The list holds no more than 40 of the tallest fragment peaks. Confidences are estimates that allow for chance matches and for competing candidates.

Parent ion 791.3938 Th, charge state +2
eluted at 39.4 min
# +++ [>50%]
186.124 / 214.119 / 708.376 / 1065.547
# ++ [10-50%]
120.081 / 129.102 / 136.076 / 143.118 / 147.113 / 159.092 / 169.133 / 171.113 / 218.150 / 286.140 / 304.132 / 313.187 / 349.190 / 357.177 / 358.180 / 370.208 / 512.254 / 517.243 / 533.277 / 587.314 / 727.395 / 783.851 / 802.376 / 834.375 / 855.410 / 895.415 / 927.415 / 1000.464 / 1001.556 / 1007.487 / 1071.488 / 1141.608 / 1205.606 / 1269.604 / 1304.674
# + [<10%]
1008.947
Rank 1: NVVGM(+15.99)PLM(+15.99)PVYMAK
Certainty: confident, 99%
Elemental formula: C70H116N16O19S3
Precursor mass error: -2.2 ppm
Share of listed intensity explained: 64%
Backbone bonds with an ion: 10 of 13
Neutral mass: 1580.773 Da
Annotation: 129.102 [y1-H2O], 136.076 [imm Y], 147.113 [y1], 186.124 [a2], 214.119 [b2], 218.150 [y2], 304.132 [internal-VGM(+15.99)], 313.187 [b3], 349.190 [y3], 358.180 [internal-M(+15.99)PL], 370.208 [b4], 512.254 [y4], 517.243 [b5], 533.277 [y9²⁺], 708.376 [y6], 855.410 [y7], 1065.547 [y9], 1205.606 [y11-CH4SO], 1269.604 [y11], 1304.674 [y12-CH4SO]

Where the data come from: Cleavage enzyme: trypsin. Mass spectrometer Orbitrap Exploris 480, fragmentation HCD.